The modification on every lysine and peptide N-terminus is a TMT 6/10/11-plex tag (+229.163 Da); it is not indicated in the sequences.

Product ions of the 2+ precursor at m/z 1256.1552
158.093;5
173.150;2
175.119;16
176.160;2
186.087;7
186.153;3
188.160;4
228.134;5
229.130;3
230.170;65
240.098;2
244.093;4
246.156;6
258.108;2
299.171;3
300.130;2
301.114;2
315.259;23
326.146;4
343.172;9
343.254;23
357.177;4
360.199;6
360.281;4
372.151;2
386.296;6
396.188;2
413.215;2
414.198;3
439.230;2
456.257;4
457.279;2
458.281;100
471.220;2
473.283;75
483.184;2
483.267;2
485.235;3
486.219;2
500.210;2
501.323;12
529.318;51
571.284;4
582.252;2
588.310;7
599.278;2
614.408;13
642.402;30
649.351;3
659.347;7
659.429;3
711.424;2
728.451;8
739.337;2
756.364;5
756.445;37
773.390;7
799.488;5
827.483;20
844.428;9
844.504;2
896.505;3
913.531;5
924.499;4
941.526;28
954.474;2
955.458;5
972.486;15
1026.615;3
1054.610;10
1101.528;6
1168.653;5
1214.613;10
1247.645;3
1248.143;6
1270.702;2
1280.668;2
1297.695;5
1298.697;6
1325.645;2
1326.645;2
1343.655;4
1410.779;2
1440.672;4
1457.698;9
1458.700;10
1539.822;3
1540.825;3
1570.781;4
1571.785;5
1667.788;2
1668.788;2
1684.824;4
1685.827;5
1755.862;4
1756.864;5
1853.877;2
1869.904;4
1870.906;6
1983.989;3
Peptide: IDALNANINELEQANADLNAR (high)
Modified residues: only the fixed ones
Backbone bonds with an ion: 20 of 20
Protein: Lamin Dm0 (Lam, P08928)
Residues: 322-342
Organism: Drosophila melanogaster
Neutral mass: 2510.296 Da
Residues the ladder does not order: none
Fragment annotation: b(2) 458.28 | y(4) 473.28 | tag ion 230.17 | b(3) 529.32 | b(5) 756.45 | b(4) 642.40 | b(7) 941.53 | a(1) 315.26 | b(1) 343.25 | b(6) 827.48 | y(1) 175.12 | y(9) 972.49 | a(4) 614.41 | a(3) 501.32 | y(11) 1214.61 | b(8) 1054.61 | y(13) isotope 1458.70 | y(13) 1457.70 | y(8) 844.43 | y(3)-NH3 343.17 | a(5) 728.45 | y(5) 588.31 | y(6) 659.35 | internal NA 186.09 | y(7) 773.39 | precursor-NH3++ isotope 1248.14 | y(17) isotope 1870.91 | y(10) 1101.53 | y(2) 246.16 | b(10) isotope 1298.70 | y(3) 360.20 | y(14) isotope 1571.79 | y(15) isotope 1685.83 | a(7) 913.53 | y(16) isotope 1756.86 | b(10) 1297.70 | y(1)-NH3 158.09 | a(6) 799.49 | y(7)-NH3 756.36 | internal LN 228.13 | y(9)-NH3 955.46 | b(9) 1168.65 | y(4)-NH3 456.26 | y(5)-NH3 571.28 | y(14) 1570.78 | y(15) 1684.82 | y(12) 1343.66 | internal NE 244.09 | b(7)-NH3 924.50 | y(16) 1755.86 | internal INE 357.18 | y(13)-NH3 1440.67 | y(17) 1869.90 | precursor-NH3++ 1247.65 | y(2)-NH3 229.13 | b(12) isotope 1540.83 | a(8) 1026.62 | internal ALN 299.17 | b(12) 1539.82 | internal DALN 414.20 | internal EQ-H2O 240.10 | internal NAD 301.11 | y(15)-NH3 isotope 1668.79 | b(11) 1410.78 | y(12)-H2O isotope 1326.65 | y(9)-H2O 954.47 | b(10)-NH3 1280.67 | internal ANAD 372.15 | internal LNAN 413.22 | y(15)-NH3 1667.79 | internal EQ 258.11 | internal NELE 486.22 | internal NINE 471.22 | internal NAN 300.13 | y(12)-H2O 1325.65

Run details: Sample species: Drosophila melanogaster. Experimental condition: run type: fraction series; strain: w1118; material: thorax (skeletal muscle), male; mixed conditions: age 1 week and 8 weeks; fraction: 15. Digestion of the proteins employed trypsin. Fragmentation: HCD; instrument: Orbitrap Fusion.